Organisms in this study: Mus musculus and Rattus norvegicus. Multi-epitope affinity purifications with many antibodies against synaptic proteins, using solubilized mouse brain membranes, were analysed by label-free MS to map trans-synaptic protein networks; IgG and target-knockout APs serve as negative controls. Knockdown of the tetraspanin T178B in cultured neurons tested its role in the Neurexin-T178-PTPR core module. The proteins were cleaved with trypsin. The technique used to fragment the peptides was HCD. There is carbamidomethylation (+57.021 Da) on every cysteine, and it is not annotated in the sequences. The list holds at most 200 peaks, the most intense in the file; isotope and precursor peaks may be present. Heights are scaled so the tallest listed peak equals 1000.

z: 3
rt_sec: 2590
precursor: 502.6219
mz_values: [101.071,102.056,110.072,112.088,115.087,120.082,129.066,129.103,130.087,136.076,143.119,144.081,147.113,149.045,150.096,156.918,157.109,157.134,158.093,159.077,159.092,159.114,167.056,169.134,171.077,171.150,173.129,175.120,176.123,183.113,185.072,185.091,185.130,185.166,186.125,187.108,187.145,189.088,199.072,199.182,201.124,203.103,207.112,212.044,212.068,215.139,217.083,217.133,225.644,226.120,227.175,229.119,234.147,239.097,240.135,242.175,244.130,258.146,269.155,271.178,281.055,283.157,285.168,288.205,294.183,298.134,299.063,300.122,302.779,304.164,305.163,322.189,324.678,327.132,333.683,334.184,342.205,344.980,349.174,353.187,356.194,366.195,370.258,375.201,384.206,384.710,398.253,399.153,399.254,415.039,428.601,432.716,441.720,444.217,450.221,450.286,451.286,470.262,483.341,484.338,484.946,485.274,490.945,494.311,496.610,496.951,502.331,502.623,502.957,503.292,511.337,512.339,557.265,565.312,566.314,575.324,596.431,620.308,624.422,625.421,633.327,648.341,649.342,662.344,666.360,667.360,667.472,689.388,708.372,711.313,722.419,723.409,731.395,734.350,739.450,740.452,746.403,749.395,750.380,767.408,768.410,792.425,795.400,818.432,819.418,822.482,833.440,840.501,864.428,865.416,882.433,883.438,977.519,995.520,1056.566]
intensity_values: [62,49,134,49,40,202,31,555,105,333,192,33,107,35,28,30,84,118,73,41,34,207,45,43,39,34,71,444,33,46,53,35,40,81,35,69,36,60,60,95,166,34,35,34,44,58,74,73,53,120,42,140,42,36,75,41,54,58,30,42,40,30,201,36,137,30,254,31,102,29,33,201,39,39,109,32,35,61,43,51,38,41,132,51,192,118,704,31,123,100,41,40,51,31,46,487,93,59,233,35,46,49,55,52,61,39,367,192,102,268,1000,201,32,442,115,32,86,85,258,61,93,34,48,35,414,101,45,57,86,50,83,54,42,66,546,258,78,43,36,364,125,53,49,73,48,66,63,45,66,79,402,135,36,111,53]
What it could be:
- RQLLLDTTDKFR | 0.99
Modified residues: none
Formula: C66H112N20O20
Theoretical neutral mass: 1504.8362 Da
Error: +5.1 ppm
Bonds covered: 10 of 11
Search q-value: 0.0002
Order taken from the database: R1-Q2
Identified fragments: 175.120 = y1 | 322.189 = y2 | 450.286 = y3 | 225.644 = y3^2+ | 565.312 = y4 | 283.157 = y4^2+ | 666.360 = y5 | 333.683 = y5^2+ | 767.408 = y6 | 384.206 = y6^2+ | 882.433 = y7 | 441.720 = y7^2+ | 995.520 = y8 | 285.168 = b2 | 398.253 = b3 | 511.337 = b4 | 624.422 = b5 | 739.450 = b6 | 840.501 = b7 | 1056.566 = b9 | 157.109 = y1-H2O | 158.093 = y1-NH3 | 305.163 = y2-NH3 | 217.133 = y3-NH3^2+ | 324.678 = y5-H2O^2+ | 749.395 = y6-H2O | 750.380 = y6-NH3 | 375.201 = y6-H2O^2+ | 864.428 = y7-H2O | 865.416 = y7-NH3 | 432.716 = y7-H2O^2+ | 494.311 = b4-NH3 | 722.419 = b6-NH3 | 822.482 = b7-H2O | 370.258 = a3 | 483.341 = a4 | 596.431 = a5 | 496.951 = prec-NH3^3+ | 502.623 = prec^3+ | 185.091 = internal TT-H2O | 189.088 = internal DT-CO | 199.072 = internal DT-H2O | 199.182 = internal LL-CO | 201.124 = internal LD-CO | 203.103 = internal TT | 217.083 = internal DT | 227.175 = internal LL | 229.119 = internal LD | 244.130 = internal DK | 342.205 = internal LLD | 101.071 = imm(Q) | 112.088 = imm(R-NH3) | 120.082 = imm(F) | 176.123 = y1 13C | 334.184 = y5^2+ 13C | 384.710 = y6^2+ 13C | 399.254 = b3 13C | 451.286 = y3 13C | 502.957 = prec^3+ 13C | 512.339 = b4 13C | 566.314 = y4 13C | 625.421 = b5 13C | 667.360 = y5 13C | 740.452 = b6 13C | 768.410 = y6 13C | 883.438 = y7 13C